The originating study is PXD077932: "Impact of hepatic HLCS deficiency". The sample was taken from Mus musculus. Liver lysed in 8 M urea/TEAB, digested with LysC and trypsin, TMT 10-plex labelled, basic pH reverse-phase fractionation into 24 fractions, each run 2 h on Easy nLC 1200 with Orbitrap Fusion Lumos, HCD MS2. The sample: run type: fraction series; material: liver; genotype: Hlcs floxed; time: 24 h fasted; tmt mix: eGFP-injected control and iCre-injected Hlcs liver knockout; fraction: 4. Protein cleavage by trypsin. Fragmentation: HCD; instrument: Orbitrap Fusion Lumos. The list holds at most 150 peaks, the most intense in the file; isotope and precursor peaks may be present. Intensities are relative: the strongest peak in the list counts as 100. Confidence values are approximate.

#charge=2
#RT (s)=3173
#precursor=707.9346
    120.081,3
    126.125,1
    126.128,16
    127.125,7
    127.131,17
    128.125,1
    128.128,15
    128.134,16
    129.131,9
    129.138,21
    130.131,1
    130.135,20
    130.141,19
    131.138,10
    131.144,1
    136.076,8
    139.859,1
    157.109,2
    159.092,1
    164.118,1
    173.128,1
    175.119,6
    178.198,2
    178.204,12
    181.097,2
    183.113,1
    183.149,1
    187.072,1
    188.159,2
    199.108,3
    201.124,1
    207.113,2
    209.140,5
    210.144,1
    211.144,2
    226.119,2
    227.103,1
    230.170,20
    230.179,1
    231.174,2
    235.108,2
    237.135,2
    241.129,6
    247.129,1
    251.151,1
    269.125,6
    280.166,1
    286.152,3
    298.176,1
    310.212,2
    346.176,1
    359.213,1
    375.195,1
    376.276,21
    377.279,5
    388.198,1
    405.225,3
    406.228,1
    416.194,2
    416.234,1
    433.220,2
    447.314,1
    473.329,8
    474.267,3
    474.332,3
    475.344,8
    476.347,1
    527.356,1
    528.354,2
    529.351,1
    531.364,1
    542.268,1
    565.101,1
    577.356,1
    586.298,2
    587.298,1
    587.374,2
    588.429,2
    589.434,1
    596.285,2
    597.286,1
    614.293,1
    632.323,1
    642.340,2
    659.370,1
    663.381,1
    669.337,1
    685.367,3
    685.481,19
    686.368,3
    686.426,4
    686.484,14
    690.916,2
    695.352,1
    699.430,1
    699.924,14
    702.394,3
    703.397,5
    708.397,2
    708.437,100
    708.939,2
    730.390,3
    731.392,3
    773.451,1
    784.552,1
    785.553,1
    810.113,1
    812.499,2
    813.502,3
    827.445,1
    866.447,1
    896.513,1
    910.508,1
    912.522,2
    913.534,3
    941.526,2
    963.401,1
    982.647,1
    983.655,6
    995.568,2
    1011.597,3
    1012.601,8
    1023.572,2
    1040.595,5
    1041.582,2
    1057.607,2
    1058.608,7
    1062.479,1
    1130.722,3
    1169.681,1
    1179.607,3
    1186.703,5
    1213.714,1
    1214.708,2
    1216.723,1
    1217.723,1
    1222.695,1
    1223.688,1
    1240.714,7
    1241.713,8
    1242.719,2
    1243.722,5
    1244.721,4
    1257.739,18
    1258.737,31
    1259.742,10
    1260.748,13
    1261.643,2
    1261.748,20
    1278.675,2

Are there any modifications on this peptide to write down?
Yes, it bears a TMT 6/10/11-plex tag on K10.

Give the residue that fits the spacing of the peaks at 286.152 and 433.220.
Observed 147.068, residue mass 147.068, matched to phenylalanine (F).

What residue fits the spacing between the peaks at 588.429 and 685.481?
The match is proline (P): gap 97.052, residue mass 97.053.

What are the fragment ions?
376.28  y1
475.34  y2
588.43  y3
685.48  y4
784.55  y5
982.65  y7
286.15  b2
433.22  b3
730.39  b6
827.45  b7
269.13  b2-17
416.19  b3-17
614.29  b5-17
405.23  a3
702.39  a6
280.17  internal PTV-18
298.18  internal PTV
310.21  internal VPL
346.18  internal FPT
120.08  immonium F
230.17  cleaved tag
126.13  tag reporter
126.13  tag reporter
127.13  tag reporter
127.13  tag reporter
128.13  tag reporter
128.13  tag reporter
128.13  tag reporter
129.13  tag reporter
129.14  tag reporter
130.13  tag reporter
130.14  tag reporter
130.14  tag reporter
131.14  tag reporter
131.14  tag reporter
231.17  cleaved tag M+1
377.28  y1 M+1
406.23  a3 M+1
476.35  y2 M+1
589.43  y3 M+1
686.48  y4 M+1

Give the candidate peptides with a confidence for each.
REFPTVPLVK(+229.16)
Estimated confidence: almost certain, 99%

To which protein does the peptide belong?
UTP--glucose-1-phosphate uridylyltransferase (Ugp2, Q91ZJ5), residues 422 to 431.

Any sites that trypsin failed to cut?
n = 1; after R1.

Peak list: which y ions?
y1, y2, y3, y4, y5 and y7.